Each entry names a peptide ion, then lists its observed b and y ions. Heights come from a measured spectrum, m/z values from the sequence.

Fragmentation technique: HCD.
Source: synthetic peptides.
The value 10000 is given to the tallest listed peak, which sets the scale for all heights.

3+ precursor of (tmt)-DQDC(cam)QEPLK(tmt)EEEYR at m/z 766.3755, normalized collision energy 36
```
peak(175.119, 4500) (y(1))
peak(338.182, 9302) (y(2))
peak(345.197, 3999) (b(1))
peak(467.225, 2100) (y(3))
peak(473.256, 1600) (b(2))
peak(541.788, 700) (y(6)(2+))
peak(588.283, 9800) (b(3))
peak(596.267, 2300) (y(4))
peak(598.330, 300) (y(7)(2+))
peak(646.856, 10000) (y(8)(2+))
peak(711.377, 900) (y(9)(2+))
peak(725.310, 1600) (y(5))
peak(748.313, 2600) (b(4))
peak(775.407, 400) (y(10)(2+))
peak(786.908, 2200) (b(9)(2+))
peak(851.430, 2200) (b(10)(2+))
peak(855.422, 6201) (y(11)(2+))
peak(876.372, 3000) (b(5))
peak(912.935, 1100) (y(12)(2+))
peak(915.951, 2900) (b(11)(2+))
peak(976.965, 2600) (y(13)(2+))
peak(980.472, 5000) (b(12)(2+))
peak(1005.414, 6602) (b(6))
peak(1062.004, 3999) (b(13)(2+))
peak(1082.568, 1100) (y(6))
peak(1102.467, 400) (b(7))
peak(1195.652, 500) (y(7))
peak(1215.551, 1000) (b(8))
peak(1292.705, 3799) (y(8))
peak(1421.747, 500) (y(9))
```

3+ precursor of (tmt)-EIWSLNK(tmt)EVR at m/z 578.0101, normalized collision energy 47
```
peak(175.119, 7598) (y(1))
peak(274.187, 7300) (y(2))
peak(359.213, 10000) (b(1))
peak(380.748, 100) (y(4)(2+))
peak(403.230, 500) (y(3))
peak(472.297, 6401) (b(2))
peak(494.311, 200) (y(6)(2+))
peak(537.827, 400) (y(7)(2+))
peak(630.867, 600) (y(8)(2+))
peak(658.376, 2300) (b(3))
peak(665.400, 500) (b(7)(2+))
peak(687.409, 500) (y(9)(2+))
peak(729.922, 300) (b(8)(2+))
peak(745.408, 2500) (b(4))
peak(760.488, 200) (y(4))
peak(858.492, 1000) (b(5))
peak(874.531, 300) (y(5))
peak(972.535, 600) (b(6))
peak(1074.647, 800) (y(7))
peak(1260.726, 500) (y(8))
```

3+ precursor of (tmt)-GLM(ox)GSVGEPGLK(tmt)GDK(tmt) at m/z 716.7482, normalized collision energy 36
```
peak(287.192, 1000) (b(1))
peak(376.276, 4099) (y(1))
peak(400.276, 1400) (b(2))
peak(453.295, 800) (y(4)(2+))
peak(491.303, 300) (y(2))
peak(509.837, 500) (y(5)(2+))
peak(538.347, 200) (y(6)(2+))
peak(547.311, 500) (b(3))
peak(548.324, 1899) (y(3))
peak(586.874, 10000) (y(7)(2+))
peak(604.333, 200) (b(4))
peak(651.395, 400) (y(8)(2+))
peak(679.906, 1400) (y(9)(2+))
peak(691.365, 500) (b(5))
peak(729.440, 900) (y(10)(2+))
peak(772.956, 500) (y(11)(2+))
peak(790.433, 400) (b(6))
peak(800.960, 500) (b(12)(2+))
peak(801.467, 1801) (y(12)(2+))
peak(829.471, 300) (b(13)(2+))
peak(847.455, 400) (b(7))
peak(874.984, 300) (y(13)(2+))
peak(886.984, 1000) (b(14)(2+))
peak(905.582, 700) (y(4))
peak(931.526, 100) (y(14)(2+))
peak(976.497, 1600) (b(8))
peak(1075.688, 400) (y(6))
peak(1130.571, 200) (b(10))
peak(1172.740, 1801) (y(7))
peak(1301.783, 200) (y(8))
peak(1358.804, 500) (y(9))
peak(1457.873, 100) (y(10))
peak(1772.962, 200) (b(14))
```

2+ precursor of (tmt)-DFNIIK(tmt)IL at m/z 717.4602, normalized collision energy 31
```
peak(345.197, 3601) (b(1))
peak(492.266, 1600) (b(2))
peak(595.371, 10000) (b(6)(2+))
peak(602.444, 3501) (y(3))
peak(606.308, 2600) (b(3))
peak(651.913, 8301) (b(7)(2+))
peak(715.528, 3899) (y(4))
peak(719.393, 4500) (b(4))
peak(828.612, 1300) (y(5))
peak(832.477, 3899) (b(5))
peak(942.655, 2200) (y(6))
peak(1089.723, 3101) (y(7))
```

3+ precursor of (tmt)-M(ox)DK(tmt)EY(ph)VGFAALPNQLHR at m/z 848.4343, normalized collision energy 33
```
peak(175.119, 3701) (y(1))
peak(312.178, 700) (y(2))
peak(382.712, 1300) (y(6)(2+))
peak(425.249, 1100) (b(3)(2+))
peak(439.254, 800) (y(7)(2+))
peak(489.770, 1100) (b(4)(2+))
peak(492.233, 2200) (b(2))
peak(553.320, 500) (y(4))
peak(611.285, 1500) (b(5)(2+))
peak(612.336, 500) (y(11)(2+))
peak(660.819, 1700) (b(6)(2+))
peak(667.363, 800) (y(5))
peak(689.330, 1700) (b(7)(2+))
peak(762.864, 2200) (b(8)(2+))
peak(764.416, 10000) (y(6))
peak(798.383, 4600) (b(9)(2+))
peak(833.901, 6099) (b(10)(2+))
peak(877.500, 2600) (y(7))
peak(890.443, 3401) (b(11)(2+))
peak(948.537, 2600) (y(8))
peak(1019.574, 3000) (y(9))
peak(1026.535, 2900) (y(15)(2+))
peak(1166.643, 1100) (y(10))
peak(1223.664, 2500) (y(11))
```

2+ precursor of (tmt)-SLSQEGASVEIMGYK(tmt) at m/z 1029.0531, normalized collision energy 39
```
peak(317.202, 7300) (b(1))
peak(376.276, 10000) (y(1))
peak(430.286, 4299) (b(2))
peak(517.318, 3601) (b(3))
peak(539.339, 2300) (y(2))
peak(596.361, 6099) (y(3))
peak(642.347, 300) (y(10)(2+))
peak(645.377, 2900) (b(4))
peak(727.401, 4399) (y(4))
peak(774.419, 3601) (b(5))
peak(831.441, 1899) (b(6))
peak(840.485, 2000) (y(5))
peak(902.478, 2700) (b(7))
peak(969.528, 1300) (y(6))
peak(989.510, 2400) (b(8))
peak(1088.578, 800) (b(9))
peak(1155.628, 900) (y(8))
peak(1217.621, 2200) (b(10))
peak(1283.687, 600) (y(10))
peak(1330.705, 700) (b(11))
peak(1412.729, 400) (y(11))
```

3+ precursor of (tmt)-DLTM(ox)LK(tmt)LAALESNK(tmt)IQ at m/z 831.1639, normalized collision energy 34
```
peak(147.076, 1134) (y(1))
peak(260.160, 619) (y(2))
peak(345.197, 10000) (b(1))
peak(458.281, 4021) (b(2))
peak(559.329, 3401) (b(3))
peak(588.857, 4434) (b(6)(2+))
peak(617.418, 1649) (y(3))
peak(645.399, 2991) (b(7)(2+))
peak(680.917, 3608) (b(8)(2+))
peak(706.364, 619) (b(4))
peak(716.436, 4741) (b(9)(2+))
peak(731.461, 2474) (y(4))
peak(772.978, 1134) (b(10)(2+))
peak(818.493, 5874) (y(5))
peak(837.022, 1649) (y(11)(2+))
peak(837.499, 2991) (b(11)(2+))
peak(881.015, 721) (b(12)(2+))
peak(893.564, 1547) (y(12)(2+))
peak(938.037, 619) (b(13)(2+))
peak(947.536, 4741) (y(6))
peak(1060.620, 3093) (y(7))
peak(1131.657, 4949) (y(8))
peak(1202.694, 3401) (y(9))
peak(1315.778, 1855) (y(10))
```

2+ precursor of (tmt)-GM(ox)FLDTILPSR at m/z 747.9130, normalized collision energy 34
```
peak(175.119, 2600) (y(1))
peak(262.151, 100) (y(2))
peak(287.192, 1100) (b(1))
peak(359.204, 2800) (y(3))
peak(434.227, 600) (b(2))
peak(472.288, 1000) (y(4))
peak(581.295, 300) (b(3))
peak(585.372, 600) (y(5))
peak(686.420, 10000) (y(6))
peak(694.380, 1000) (b(4))
peak(801.446, 900) (y(7))
peak(809.406, 2500) (b(5))
peak(910.454, 800) (b(6))
peak(914.531, 800) (y(8))
peak(1023.538, 1100) (b(7))
peak(1061.599, 900) (y(9))
peak(1136.622, 1300) (b(8))
peak(1320.707, 300) (b(10))
```

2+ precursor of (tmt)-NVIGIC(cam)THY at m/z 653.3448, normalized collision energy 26
```
peak(182.081, 400) (y(1))
peak(319.140, 5601) (y(2))
peak(344.213, 500) (b(1))
peak(420.188, 1899) (y(3))
peak(443.282, 1700) (b(2))
peak(556.366, 2600) (b(3))
peak(562.808, 6499) (b(8)(2+))
peak(580.218, 1801) (y(4))
peak(613.387, 2900) (b(4))
peak(726.471, 4700) (b(5))
peak(750.324, 1200) (y(6))
peak(863.408, 800) (y(7))
peak(886.502, 5200) (b(6))
peak(962.476, 400) (y(8))
peak(987.549, 10000) (b(7))
```

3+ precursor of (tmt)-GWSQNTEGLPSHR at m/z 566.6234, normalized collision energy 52
```
peak(175.119, 10000) (y(1))
peak(248.635, 600) (y(4)(2+))
peak(287.192, 9199) (b(1))
peak(312.178, 1600) (y(2))
peak(399.210, 2700) (y(3))
peak(473.271, 5898) (b(2))
peak(496.263, 6699) (y(4))
peak(560.303, 5298) (b(3))
peak(609.347, 300) (y(5))
peak(666.368, 2400) (y(6))
peak(688.362, 2600) (b(4))
peak(795.411, 700) (y(7))
peak(802.405, 1200) (b(5))
```

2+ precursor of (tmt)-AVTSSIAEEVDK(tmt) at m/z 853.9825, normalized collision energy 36
```
peak(301.207, 6499) (b(1))
peak(376.276, 10000) (y(1))
peak(400.276, 4199) (b(2))
peak(491.303, 2000) (y(2))
peak(501.323, 2200) (b(3))
peak(588.355, 1400) (b(4))
peak(590.371, 1600) (y(3))
peak(675.387, 3000) (b(5))
peak(719.414, 1200) (y(4))
peak(788.472, 1500) (b(6))
peak(848.456, 800) (y(5))
peak(859.509, 1300) (b(7))
peak(919.493, 1801) (y(6))
peak(988.551, 1100) (b(8))
peak(1032.578, 400) (y(7))
peak(1117.594, 800) (b(9))
peak(1119.609, 500) (y(8))
peak(1206.641, 400) (y(9))
peak(1216.662, 300) (b(10))
peak(1307.689, 500) (y(10))
peak(1331.689, 500) (b(11))
peak(1406.758, 200) (y(11))
```

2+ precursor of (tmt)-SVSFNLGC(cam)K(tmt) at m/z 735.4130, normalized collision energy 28
```
peak(317.202, 6802) (b(1))
peak(376.276, 6299) (y(1))
peak(416.271, 6699) (b(2))
peak(503.303, 4099) (b(3))
peak(536.306, 1899) (y(2))
peak(593.328, 10000) (y(3))
peak(650.371, 3101) (b(4))
peak(706.412, 3899) (y(4))
peak(764.414, 5200) (b(5))
peak(820.455, 3899) (y(5))
peak(877.498, 3999) (b(6))
peak(934.520, 1801) (b(7))
peak(967.523, 1600) (y(6))
peak(1054.555, 5601) (y(7))
peak(1094.550, 1600) (b(8))
peak(1153.624, 2500) (y(8))
```

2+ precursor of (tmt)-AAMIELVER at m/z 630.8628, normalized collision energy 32
```
peak(175.119, 9102) (y(1))
peak(301.207, 3301) (b(1))
peak(304.162, 600) (y(2))
peak(372.244, 2100) (b(2))
peak(403.230, 400) (y(3))
peak(503.285, 2700) (b(3))
peak(516.314, 4500) (y(4))
peak(616.369, 2900) (b(4))
peak(645.357, 800) (y(5))
peak(745.412, 10000) (b(5))
peak(758.441, 1400) (y(6))
peak(858.496, 7300) (b(6))
peak(889.481, 2000) (y(7))
peak(957.564, 3701) (b(7))
peak(960.518, 3999) (y(8))
peak(1086.607, 4600) (b(8))
```